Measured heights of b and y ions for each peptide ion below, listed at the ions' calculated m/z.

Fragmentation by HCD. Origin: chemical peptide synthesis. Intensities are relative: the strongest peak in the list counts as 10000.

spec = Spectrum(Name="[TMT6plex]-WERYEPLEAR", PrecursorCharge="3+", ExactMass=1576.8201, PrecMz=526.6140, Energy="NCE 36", mzs=[1203.636, 993.499, 877.441, 714.378, 702.361, 701.393, 666.843, 602.322, 585.336, 581.796, 545.780, 545.292, 517.275, 497.253, 488.283, 432.732, 416.250, 375.199, 351.200, 293.171, 246.156, 175.119], intensities=[130, 260, 1948, 1039, 2208, 260, 8960, 3247, 10000, 519, 2078, 1818, 1818, 5845, 1039, 649, 1039, 1169, 3118, 1428, 8442, 4417], assignment=["b7", "b5", "y7", "y6", "b9 2+", "b3", "b8 2+", "b7 2+", "y5", "y9 2+", "b6 2+", "b2", "y8 2+", "b5 2+", "y4", "b4 2+", "b1", "y3", "b3 2+", "y5 2+", "y2", "y1"])

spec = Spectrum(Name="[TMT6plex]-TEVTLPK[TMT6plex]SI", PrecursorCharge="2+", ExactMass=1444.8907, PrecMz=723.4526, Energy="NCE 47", mzs=[887.576, 786.529, 773.461, 673.445, 660.377, 614.389, 576.392, 559.329, 460.260, 444.292, 331.218], intensities=[200, 500, 1100, 5098, 4900, 200, 900, 5000, 10000, 100, 4099], assignment=["y6", "y5", "b5", "y4", "b4", "b7 2+", "y3", "b3", "b2", "y6 2+", "b1"])

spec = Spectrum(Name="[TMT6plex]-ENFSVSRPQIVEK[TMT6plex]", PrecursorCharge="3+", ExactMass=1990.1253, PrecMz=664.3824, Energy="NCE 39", mzs=[942.582, 893.457, 845.529, 816.967, 808.436, 806.425, 759.946, 743.914, 717.471, 707.356, 694.380, 686.411, 637.838, 620.324, 604.387, 549.845, 525.282, 505.318, 473.256, 471.795, 376.276, 359.213], intensities=[6807, 2128, 1064, 4468, 2554, 4468, 1915, 1064, 4468, 7021, 638, 1702, 851, 4468, 10000, 638, 3831, 8296, 4893, 1277, 9150, 7021], assignment=["y6", "b6", "y5", "y12 2+", "b12 2+", "b5", "y11 2+", "b11 2+", "y4", "b4", "b10 2+", "y10 2+", "b9 2+", "b3", "y3", "y7 2+", "b7 2+", "y2", "b2", "y6 2+", "y1", "b1"])

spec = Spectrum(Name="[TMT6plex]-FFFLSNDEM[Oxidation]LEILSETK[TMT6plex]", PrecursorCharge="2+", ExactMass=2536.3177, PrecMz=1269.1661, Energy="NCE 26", mzs=[1866.957, 1844.934, 1753.873, 1731.850, 1666.841, 1618.766, 1552.798, 1489.724, 1437.771, 1376.639, 1308.728, 1229.604, 1161.693, 1100.561, 1048.609, 985.534, 919.566, 871.492, 806.482, 784.460, 693.398, 671.375, 606.366, 524.307, 477.323, 377.239, 376.276], intensities=[1100, 1500, 3101, 2100, 1801, 2300, 1300, 1700, 2900, 1100, 1600, 4099, 2200, 7598, 2700, 2400, 4900, 4700, 7402, 10000, 9502, 8198, 2900, 6099, 6001, 4500, 5698], assignment=["y14", "b13", "y13", "b12", "y12", "b11", "y11", "b10", "y10", "b9", "y9", "b8", "y8", "b7", "y7", "b6", "y6", "b5", "y5", "b4", "y4", "b3", "y3", "b2", "y2", "b1", "y1"])

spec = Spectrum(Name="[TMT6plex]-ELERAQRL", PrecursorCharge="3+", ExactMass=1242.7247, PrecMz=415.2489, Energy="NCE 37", mzs=[956.536, 772.442, 601.339, 478.772, 472.297, 443.267, 416.262, 414.742, 386.725, 379.224, 359.213, 322.204, 288.203, 132.102], intensities=[100, 100, 3201, 3501, 6899, 2500, 2300, 1100, 3701, 3301, 10000, 1899, 800, 1000], assignment=["b6", "y6", "b3", "b6 2+", "b2", "y7 2+", "y3", "b5 2+", "y6 2+", "b4 2+", "b1", "y5 2+", "y2", "y1"])

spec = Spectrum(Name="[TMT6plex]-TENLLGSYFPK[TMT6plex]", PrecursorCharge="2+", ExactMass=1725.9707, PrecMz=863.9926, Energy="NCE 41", mzs=[1254.657, 1107.588, 1040.598, 944.525, 927.514, 870.492, 857.493, 800.472, 783.460, 687.387, 620.397, 574.303, 473.328, 460.260, 376.276, 331.218], intensities=[200, 400, 200, 1400, 1000, 200, 1400, 1600, 400, 3799, 1300, 6699, 10000, 3501, 2600, 2000], assignment=["b9", "b8", "y7", "b7", "y6", "y5", "b6", "b5", "y4", "b4", "y3", "b3", "y2", "b2", "y1", "b1"])

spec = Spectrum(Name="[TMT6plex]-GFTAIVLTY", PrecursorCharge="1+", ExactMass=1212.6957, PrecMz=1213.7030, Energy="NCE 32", mzs=[1032.629, 931.581, 818.497, 719.429, 606.345, 535.308, 434.260, 287.192], intensities=[1300, 3899, 8599, 10000, 7700, 2100, 1000, 300], assignment=["b8", "b7", "b6", "b5", "b4", "b3", "b2", "b1"])

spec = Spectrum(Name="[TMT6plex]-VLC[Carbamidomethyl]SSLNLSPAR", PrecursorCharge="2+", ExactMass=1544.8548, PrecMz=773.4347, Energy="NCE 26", mzs=[1371.750, 1217.631, 1203.661, 1116.628, 1104.547, 1003.544, 944.516, 889.501, 857.484, 776.417, 770.452, 689.385, 657.368, 602.353, 543.325, 442.323, 430.241, 343.209, 329.239, 175.119], intensities=[1000, 9502, 4800, 2500, 5000, 1899, 2300, 1801, 1200, 1000, 700, 700, 1100, 2400, 700, 5200, 1600, 2400, 10000, 3301], assignment=["b11", "y11", "b9", "b8", "y10", "b7", "y9", "b6", "y8", "b5", "y7", "b4", "y6", "b3", "y5", "b2", "y4", "y3", "b1", "y1"])

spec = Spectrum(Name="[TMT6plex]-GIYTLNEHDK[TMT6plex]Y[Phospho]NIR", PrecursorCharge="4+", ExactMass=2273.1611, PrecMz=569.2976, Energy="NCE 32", mzs=[1020.556, 891.514, 856.422, 805.898, 777.471, 749.356, 700.690, 692.335, 664.387, 663.333, 662.996, 636.825, 627.813, 579.311, 571.284, 563.339, 559.284, 537.601, 501.770, 499.906, 461.892, 418.878, 400.276, 288.203, 175.119], intensities=[1100, 1600, 900, 2500, 2800, 10000, 1000, 3101, 8398, 900, 1400, 1200, 8101, 1000, 600, 5498, 5801, 1200, 2400, 2800, 1000, 3999, 3301, 700, 2600], assignment=["b7", "b6", "y11 2+", "y10 2+", "b5", "y9 2+", "b13 3+", "y8 2+", "b4", "y13 3+", "b12 3+", "b9 2+", "y7 2+", "b8 2+", "y11 3+", "b3", "y6 2+", "y10 3+", "y5 2+", "y9 3+", "y8 3+", "y7 3+", "b2", "y2", "y1"])

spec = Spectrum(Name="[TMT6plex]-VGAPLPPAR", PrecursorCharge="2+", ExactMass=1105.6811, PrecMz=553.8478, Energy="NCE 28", mzs=[778.457, 667.434, 650.398, 554.350, 457.297, 329.239, 175.119], intensities=[200, 200, 100, 10000, 200, 100, 200], assignment=["y8", "b5", "y6", "b4", "b3", "b1", "y1"])